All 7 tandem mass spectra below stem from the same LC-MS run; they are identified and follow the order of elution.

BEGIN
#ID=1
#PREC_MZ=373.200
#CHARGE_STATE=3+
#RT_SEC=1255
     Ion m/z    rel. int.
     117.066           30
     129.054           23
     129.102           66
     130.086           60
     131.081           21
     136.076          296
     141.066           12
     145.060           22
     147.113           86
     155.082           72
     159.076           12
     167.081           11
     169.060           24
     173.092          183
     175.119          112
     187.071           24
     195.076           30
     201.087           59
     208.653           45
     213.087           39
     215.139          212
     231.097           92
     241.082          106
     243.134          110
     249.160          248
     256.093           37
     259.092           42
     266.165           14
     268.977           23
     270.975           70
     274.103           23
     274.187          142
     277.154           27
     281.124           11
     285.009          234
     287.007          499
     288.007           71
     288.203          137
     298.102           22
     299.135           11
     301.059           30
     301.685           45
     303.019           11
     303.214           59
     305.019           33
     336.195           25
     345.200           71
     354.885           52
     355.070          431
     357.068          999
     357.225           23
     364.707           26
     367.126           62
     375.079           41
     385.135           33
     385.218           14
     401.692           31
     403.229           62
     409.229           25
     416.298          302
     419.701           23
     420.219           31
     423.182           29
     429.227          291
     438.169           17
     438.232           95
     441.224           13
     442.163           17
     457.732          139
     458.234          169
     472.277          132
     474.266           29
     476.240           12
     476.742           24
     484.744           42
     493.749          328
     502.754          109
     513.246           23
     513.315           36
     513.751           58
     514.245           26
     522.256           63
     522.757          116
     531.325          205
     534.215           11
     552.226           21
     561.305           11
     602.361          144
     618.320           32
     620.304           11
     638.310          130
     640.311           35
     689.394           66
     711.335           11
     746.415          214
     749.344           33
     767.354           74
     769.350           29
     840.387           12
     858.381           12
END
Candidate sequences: {"IEEGSADLRK": 0.99}
Modified residues: none | Bond coverage: 9 of 9 | Observed mass: 1116.578 Da
What each peak is: 129.102 = y_1-H2O; 130.086 = y_1-NH3; 147.113 = y_1; 208.653 = y_3++; 215.139 = a_2; 243.134 = b_2; 256.093 = int(EGS-H2O); 266.165 = y_4++; 274.103 = int(EGS); 301.685 = y_5++; 303.214 = y_2; 336.195 = y_6-H2O++; 345.200 = y_6++; 364.707 = y_7-H2O++; 385.218 = int(DLR); 416.298 = y_3; 429.227 = y_8-H2O++; 438.232 = y_8++; 493.749 = y_9-H2O++; 502.754 = y_9++; 513.315 = y_4-H2O; 531.325 = y_4; 602.361 = y_5; 689.394 = y_6; 746.415 = y_7

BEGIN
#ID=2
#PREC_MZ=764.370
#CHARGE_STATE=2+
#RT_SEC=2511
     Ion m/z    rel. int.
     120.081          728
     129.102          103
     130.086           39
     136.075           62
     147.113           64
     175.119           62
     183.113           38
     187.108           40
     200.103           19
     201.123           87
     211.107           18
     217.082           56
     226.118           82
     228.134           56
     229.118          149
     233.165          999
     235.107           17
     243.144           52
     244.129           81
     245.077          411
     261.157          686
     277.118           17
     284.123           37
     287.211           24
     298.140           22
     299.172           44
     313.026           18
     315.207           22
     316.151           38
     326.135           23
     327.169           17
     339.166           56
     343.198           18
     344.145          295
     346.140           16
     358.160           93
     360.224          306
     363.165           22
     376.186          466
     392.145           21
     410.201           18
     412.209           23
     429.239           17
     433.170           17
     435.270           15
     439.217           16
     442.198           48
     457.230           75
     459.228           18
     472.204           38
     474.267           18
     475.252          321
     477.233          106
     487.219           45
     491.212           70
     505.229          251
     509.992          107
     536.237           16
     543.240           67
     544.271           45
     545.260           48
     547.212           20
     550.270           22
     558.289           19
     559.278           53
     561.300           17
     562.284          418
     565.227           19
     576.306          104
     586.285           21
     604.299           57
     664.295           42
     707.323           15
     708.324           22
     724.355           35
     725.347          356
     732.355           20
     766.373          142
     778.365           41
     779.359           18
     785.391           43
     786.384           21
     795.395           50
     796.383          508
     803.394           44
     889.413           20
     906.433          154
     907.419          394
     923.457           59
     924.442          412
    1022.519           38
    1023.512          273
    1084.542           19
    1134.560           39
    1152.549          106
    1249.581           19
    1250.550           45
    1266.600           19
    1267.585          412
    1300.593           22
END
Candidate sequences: {"FLDEVQAYSN[Deamidated]VNK": 0.98}
Modified residues: deamidation on N10 | Bond coverage: 11 of 12 | Observed mass: 1526.725 Da
What each peak is: 120.081 = Imm-F; 129.102 = y_1-H2O; 130.086 = y_1-NH3; 136.075 = Imm-Y; 147.113 = y_1; 200.103 = int(QA); 201.123 = int(LD-CO); 217.082 = int(DE-CO); 228.134 = int(VQ); 229.118 = int(LD); 233.165 = a_2; 235.107 = int(AY); 243.144 = y_2-H2O; 244.129 = y_2-NH3; 245.077 = int(DE); 261.157 = b_2; 299.172 = int(VQA); 326.135 = int(DEV-H2O); 343.198 = y_3-NH3; 344.145 = int(DEV); 358.160 = int(LDE); 360.224 = y_3; 363.165 = int(QAY); 376.186 = b_3; 457.230 = int(LDEV); 472.204 = int(DEVQ); 475.252 = y_4; 477.233 = a_4; 487.219 = b_4-H2O; 505.229 = b_4; 544.271 = y_5-H2O; 545.260 = y_5-NH3; 562.284 = y_5; 576.306 = a_5; 586.285 = b_5-H2O; 604.299 = b_5; 708.324 = y_6-NH3; 725.347 = y_6; 732.355 = b_6; 778.365 = y_7-H2O; 779.359 = y_7-NH3; 796.383 = y_7; 803.394 = b_7; 906.433 = y_8-H2O; 907.419 = y_8-NH3; 924.442 = y_8; 1023.512 = y_9; 1152.549 = y_10; 1249.581 = b_11-H2O; 1250.550 = b_11-NH3; 1267.585 = b_11

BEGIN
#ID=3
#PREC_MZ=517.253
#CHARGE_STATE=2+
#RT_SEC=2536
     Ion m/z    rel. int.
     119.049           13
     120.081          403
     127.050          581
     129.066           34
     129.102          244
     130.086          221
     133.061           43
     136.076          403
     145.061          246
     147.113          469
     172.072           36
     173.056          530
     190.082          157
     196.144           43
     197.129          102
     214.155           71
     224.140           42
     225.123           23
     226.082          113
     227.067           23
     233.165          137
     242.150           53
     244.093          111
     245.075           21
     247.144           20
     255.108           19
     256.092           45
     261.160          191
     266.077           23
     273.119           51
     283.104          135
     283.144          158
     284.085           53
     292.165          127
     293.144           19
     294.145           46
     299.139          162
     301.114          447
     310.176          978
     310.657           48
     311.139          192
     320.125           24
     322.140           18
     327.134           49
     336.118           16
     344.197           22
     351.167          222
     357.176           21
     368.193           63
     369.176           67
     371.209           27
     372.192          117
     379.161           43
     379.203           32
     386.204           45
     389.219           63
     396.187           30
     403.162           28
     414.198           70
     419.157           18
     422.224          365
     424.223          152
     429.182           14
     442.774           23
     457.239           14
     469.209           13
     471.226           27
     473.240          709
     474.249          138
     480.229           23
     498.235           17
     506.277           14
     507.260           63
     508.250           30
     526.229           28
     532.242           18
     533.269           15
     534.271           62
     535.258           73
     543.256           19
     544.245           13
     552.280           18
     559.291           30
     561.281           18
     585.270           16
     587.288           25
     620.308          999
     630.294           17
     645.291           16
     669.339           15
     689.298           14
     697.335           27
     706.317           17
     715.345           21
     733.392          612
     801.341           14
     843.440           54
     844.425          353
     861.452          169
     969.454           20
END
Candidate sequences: {"GDQLFYYK": 0.99}
Modified residues: none | Bond coverage: 6 of 7 | Observed mass: 1032.491 Da
What each peak is: 120.081 = Imm-F; 129.102 = y_1-H2O; 130.086 = y_1-NH3; 136.076 = Imm-Y; 145.061 = a_2; 147.113 = y_1; 173.056 = b_2; 214.155 = int(QL-CO); 233.165 = int(LF-CO); 242.150 = int(QL); 244.093 = int(DQ); 261.160 = int(LF); 273.119 = a_3; 283.104 = b_3-H2O; 283.144 = int(FY-CO); 284.085 = b_3-NH3; 292.165 = y_2-H2O; 299.139 = int(YY-CO); 301.114 = b_3; 310.176 = y_2; 310.657 = y_4++; 311.139 = int(FY); 327.134 = int(YY); 357.176 = int(DQL); 386.204 = a_4; 389.219 = int(QLF); 396.187 = b_4-H2O; 414.198 = b_4; 424.223 = int(LFY); 473.240 = y_3; 480.229 = y_7-NH3++; 508.250 = precursor-H2O++; 543.256 = b_5-H2O; 544.245 = b_5-NH3; 552.280 = int(QLFY); 587.288 = int(LFYY); 620.308 = y_4; 706.317 = b_6-H2O; 733.392 = y_5; 844.425 = y_6-NH3; 861.452 = y_6

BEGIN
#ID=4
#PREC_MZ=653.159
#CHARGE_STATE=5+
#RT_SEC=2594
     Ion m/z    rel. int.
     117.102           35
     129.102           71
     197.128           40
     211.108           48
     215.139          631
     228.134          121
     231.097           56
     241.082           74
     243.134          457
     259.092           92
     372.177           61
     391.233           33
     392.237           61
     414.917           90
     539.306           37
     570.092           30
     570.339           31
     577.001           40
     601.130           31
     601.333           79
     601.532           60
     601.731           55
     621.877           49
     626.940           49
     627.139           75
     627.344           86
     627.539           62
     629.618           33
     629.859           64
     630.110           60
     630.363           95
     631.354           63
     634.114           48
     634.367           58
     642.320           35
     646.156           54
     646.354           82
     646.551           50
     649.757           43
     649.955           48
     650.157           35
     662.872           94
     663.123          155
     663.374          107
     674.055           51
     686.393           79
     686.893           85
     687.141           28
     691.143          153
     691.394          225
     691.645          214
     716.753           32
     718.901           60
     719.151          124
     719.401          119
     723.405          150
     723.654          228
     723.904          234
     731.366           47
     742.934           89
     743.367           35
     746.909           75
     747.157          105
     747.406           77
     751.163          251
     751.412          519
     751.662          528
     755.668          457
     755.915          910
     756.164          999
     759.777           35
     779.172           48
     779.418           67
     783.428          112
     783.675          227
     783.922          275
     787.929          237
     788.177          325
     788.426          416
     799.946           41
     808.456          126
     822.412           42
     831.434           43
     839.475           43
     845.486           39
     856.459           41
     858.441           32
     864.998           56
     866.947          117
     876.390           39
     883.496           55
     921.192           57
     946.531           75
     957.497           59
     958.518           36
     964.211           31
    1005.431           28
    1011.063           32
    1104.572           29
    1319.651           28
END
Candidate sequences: {"LEEELDQEKKKYIMLEIKLRNSERAR": 0.90}
Modified residues: none | Bond coverage: 12 of 25 | Observed mass: 3260.759 Da
What each peak is: 215.139 = a_2; 243.134 = b_2; 372.177 = b_3; 414.917 = y_10+++; 539.306 = y_13+++; 577.001 = y_14+++; 621.877 = y_10++; 631.354 = y_15+++; 649.757 = precursor-NH3^5; 649.955 = precursor-NH3^5 iso1; 650.157 = precursor-NH3^5 iso2; 674.055 = y_16+++; 686.393 = y_11++; 686.893 = y_11++ iso1; 716.753 = y_17+++; 742.934 = y_12++; 799.946 = y_13-NH3++; 808.456 = y_13++; 864.998 = y_14++; 883.496 = y_21+++; 921.192 = y_22+++; 946.531 = y_15++; 964.211 = y_23+++

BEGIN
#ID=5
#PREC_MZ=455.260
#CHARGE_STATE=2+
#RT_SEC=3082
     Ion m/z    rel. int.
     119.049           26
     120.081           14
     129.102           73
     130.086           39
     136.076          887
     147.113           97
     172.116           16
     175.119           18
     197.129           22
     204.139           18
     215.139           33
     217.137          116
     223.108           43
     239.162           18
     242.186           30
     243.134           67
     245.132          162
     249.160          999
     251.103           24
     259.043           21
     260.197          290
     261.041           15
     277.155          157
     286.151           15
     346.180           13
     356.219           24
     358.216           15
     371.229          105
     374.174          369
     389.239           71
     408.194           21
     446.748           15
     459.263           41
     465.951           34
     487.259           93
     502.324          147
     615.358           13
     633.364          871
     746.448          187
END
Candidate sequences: {"YIMLEIK": 0.99}
Modified residues: none | Bond coverage: 6 of 6 | Observed mass: 908.505 Da
What each peak is: 129.102 = y_1-H2O; 130.086 = y_1-NH3; 136.076 = Imm-Y; 147.113 = y_1; 215.139 = int(LE-CO); 217.137 = int(IM-CO); 242.186 = y_2-H2O; 243.134 = int(LE); 245.132 = int(IM); 249.160 = a_2; 260.197 = y_2; 277.155 = b_2; 356.219 = int(LEI); 358.216 = int(IML); 371.229 = y_3-H2O; 374.174 = int(MLE); 389.239 = y_3; 408.194 = b_3; 446.748 = precursor-NH3++; 487.259 = int(IMLE); 502.324 = y_4; 615.358 = y_5-H2O; 633.364 = y_5; 746.448 = y_6

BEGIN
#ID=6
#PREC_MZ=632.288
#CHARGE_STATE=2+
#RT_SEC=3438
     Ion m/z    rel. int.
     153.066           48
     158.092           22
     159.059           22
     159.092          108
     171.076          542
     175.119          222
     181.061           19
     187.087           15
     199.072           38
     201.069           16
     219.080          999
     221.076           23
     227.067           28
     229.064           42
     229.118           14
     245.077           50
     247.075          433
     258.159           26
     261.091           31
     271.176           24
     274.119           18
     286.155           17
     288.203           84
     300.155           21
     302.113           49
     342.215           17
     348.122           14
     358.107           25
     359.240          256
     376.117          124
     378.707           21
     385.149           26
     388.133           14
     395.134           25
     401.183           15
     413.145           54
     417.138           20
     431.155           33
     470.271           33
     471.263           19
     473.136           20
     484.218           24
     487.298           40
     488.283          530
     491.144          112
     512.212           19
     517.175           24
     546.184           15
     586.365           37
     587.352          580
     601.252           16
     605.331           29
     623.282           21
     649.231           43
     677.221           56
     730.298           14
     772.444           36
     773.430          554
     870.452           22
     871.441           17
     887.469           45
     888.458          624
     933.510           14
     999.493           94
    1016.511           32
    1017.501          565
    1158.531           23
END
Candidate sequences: {"DMEDWVQ[Deamidated]AIR": 0.99}
Modified residues: deamidation on Q7 | Bond coverage: 8 of 9 | Observed mass: 1262.561 Da
What each peak is: 158.092 = y_1-NH3; 159.092 = Imm-W; 175.119 = y_1; 219.080 = a_2; 227.067 = int(ED-H2O); 229.064 = b_2-H2O; 229.118 = int(VQ[Deamidated]); 245.077 = int(ED); 247.075 = b_2; 258.159 = int(WV-CO); 261.091 = int(ME); 271.176 = y_2-NH3; 274.119 = int(DW-CO); 286.155 = int(WV); 288.203 = y_2; 300.155 = int(VQ[Deamidated]A); 302.113 = int(DW); 342.215 = y_3-NH3; 348.122 = a_3; 358.107 = b_3-H2O; 359.240 = y_3; 376.117 = b_3; 378.707 = y_6-NH3++; 401.183 = int(DWV); 413.145 = int(EDW-H2O); 431.155 = int(EDW); 470.271 = y_4-H2O; 473.136 = b_4-H2O; 488.283 = y_4; 491.144 = b_4; 587.352 = y_5; 623.282 = precursor-H2O++; 649.231 = a_5; 677.221 = b_5; 773.430 = y_6; 870.452 = y_7-H2O; 888.458 = y_7; 999.493 = y_8-H2O; 1017.501 = y_8

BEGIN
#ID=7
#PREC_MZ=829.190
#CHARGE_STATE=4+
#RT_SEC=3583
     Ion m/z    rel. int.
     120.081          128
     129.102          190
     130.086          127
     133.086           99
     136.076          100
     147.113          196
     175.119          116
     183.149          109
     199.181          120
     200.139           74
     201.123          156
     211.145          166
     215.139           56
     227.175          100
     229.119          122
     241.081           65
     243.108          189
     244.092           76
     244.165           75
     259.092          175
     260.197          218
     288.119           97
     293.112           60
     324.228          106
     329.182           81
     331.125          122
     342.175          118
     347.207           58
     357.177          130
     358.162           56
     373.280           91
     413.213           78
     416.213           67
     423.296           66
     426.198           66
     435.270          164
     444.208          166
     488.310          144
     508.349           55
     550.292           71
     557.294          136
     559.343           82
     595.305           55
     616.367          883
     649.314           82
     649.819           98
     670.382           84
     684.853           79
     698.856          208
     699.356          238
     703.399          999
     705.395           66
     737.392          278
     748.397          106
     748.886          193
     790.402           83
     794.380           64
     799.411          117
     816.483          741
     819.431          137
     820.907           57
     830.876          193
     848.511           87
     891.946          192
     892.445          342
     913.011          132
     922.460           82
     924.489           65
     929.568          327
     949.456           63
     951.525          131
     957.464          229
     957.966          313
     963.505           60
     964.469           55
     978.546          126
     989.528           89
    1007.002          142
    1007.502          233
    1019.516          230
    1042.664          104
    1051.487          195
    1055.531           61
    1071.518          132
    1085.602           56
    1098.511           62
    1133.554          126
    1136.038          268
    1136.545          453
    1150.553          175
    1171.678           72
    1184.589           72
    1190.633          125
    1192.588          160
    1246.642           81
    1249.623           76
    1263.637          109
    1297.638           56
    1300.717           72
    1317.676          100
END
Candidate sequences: {"AKFPEHTIMAGNVVTGEMVEELILSGADIIK at M+1": 0.90}
Modified residues: none | Bond coverage: 21 of 30 | Observed mass: 3312.731 Da (M+1 peak)
What each peak is: 120.081 = Imm-F; 129.102 = y_1-H2O; 130.086 = y_1-NH3; 147.113 = y_1; 199.181 = int(LI-CO); 200.139 = b_2; 201.123 = int(VT); 215.139 = int(TI); 227.175 = int(LI); 229.119 = int(VE); 241.081 = int(EE-H2O); 243.108 = int(AGN); 244.092 = int(GAD); 259.092 = int(EE); 260.197 = y_2; 288.119 = int(TGE); 329.182 = int(LSGA); 331.125 = int(SGAD); 342.175 = int(AGNV); 347.207 = b_3; 357.177 = int(GADI); 358.162 = int(VEE); 373.280 = y_3; 488.310 = y_4; 559.343 = y_5; 616.367 = y_6; 649.314 = b_12++; 649.819 = b_12++ iso1; 698.856 = b_13++; 699.356 = b_13++ iso1; 703.399 = y_7; 748.397 = b_14++; 790.402 = b_15-NH3++; 794.380 = b_7-NH3; 816.483 = y_8; 891.946 = b_17++; 892.445 = b_17++ iso1; 924.489 = b_8; 929.568 = y_9; 957.464 = b_18++; 957.966 = b_18++ iso1; 989.528 = y_28+++; 1007.002 = b_19++; 1007.502 = b_19++ iso1; 1042.664 = y_10; 1055.531 = b_9; 1071.518 = b_20++; 1136.038 = b_21++; 1136.545 = b_21++ iso1; 1171.678 = y_11; 1192.588 = b_22++; 1297.638 = b_12; 1300.717 = y_12

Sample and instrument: Taxon: Homo sapiens. The protein sample was treated with trypsin for digestion. Fragmented by HCD.